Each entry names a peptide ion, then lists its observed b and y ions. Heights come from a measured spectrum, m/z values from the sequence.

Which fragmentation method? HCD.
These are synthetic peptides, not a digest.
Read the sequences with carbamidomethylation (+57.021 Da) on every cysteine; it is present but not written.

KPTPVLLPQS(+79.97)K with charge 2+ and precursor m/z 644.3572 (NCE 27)
147.113	9	y1+
226.155	59	b2+
314.111	7	y2+
327.203	29	b3+
481.260	5	y8++
523.324	8	b5+
539.223	69	y4+
571.305	2	b10++
580.310	10	y10++
652.307	17	y5+
749.492	100	b7+
765.391	11	y6+
846.545	4	b8+
961.512	30	y8+
974.603	17	b9+
1159.612	11	y10+

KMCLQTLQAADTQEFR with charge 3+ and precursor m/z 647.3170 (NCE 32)
175.119	20	y1+
226.119	3	y3++
260.143	4	b2+
290.148	1	y4++
322.187	36	y2+
331.162	12	b5++
340.672	4	y5++
381.685	22	b6++
420.173	10	b3+
433.704	2	y7++
438.228	6	b7++
451.230	22	y3+
502.257	5	b8++
533.257	20	b4+
537.775	12	b9++
579.289	29	y4+
661.316	30	b5+
680.336	75	y5+
681.331	27	b12++
745.361	28	b13++
762.364	75	b6+
795.363	96	y6+
866.400	91	y7+
875.448	44	b7+
937.437	100	y8+
1003.506	13	b8+
1065.496	51	y9+
1074.543	7	b9+
1145.581	2	b10+
1178.580	3	y10+
1279.628	1	y11+

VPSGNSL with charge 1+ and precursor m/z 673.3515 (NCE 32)
197.128	20	b2+
219.134	11	y2+
284.160	9	b3+
341.182	7	b4+
455.225	21	b5+
477.230	7	y5+
542.257	20	b6+
574.283	100	y6+

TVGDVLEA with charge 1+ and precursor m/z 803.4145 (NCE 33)
201.123	52	b2+
219.098	5	y2+
258.145	9	b3+
332.182	9	y3+
373.172	100	b4+
472.240	31	b5+
585.324	9	b6+
714.367	3	b7+

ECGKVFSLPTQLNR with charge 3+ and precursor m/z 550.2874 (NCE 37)
175.119	12	y1+
289.162	6	y2+
290.081	4	b2+
364.706	20	y6++
402.246	17	y3+
475.197	1	b4+
530.305	30	y4+
574.265	5	b5+
624.308	8	b11++
631.352	56	y5+
721.334	2	b6+
728.405	100	y6+
808.366	4	b7+
841.489	1	y7+
921.450	2	b8+
928.521	5	y8+
1075.589	2	y9+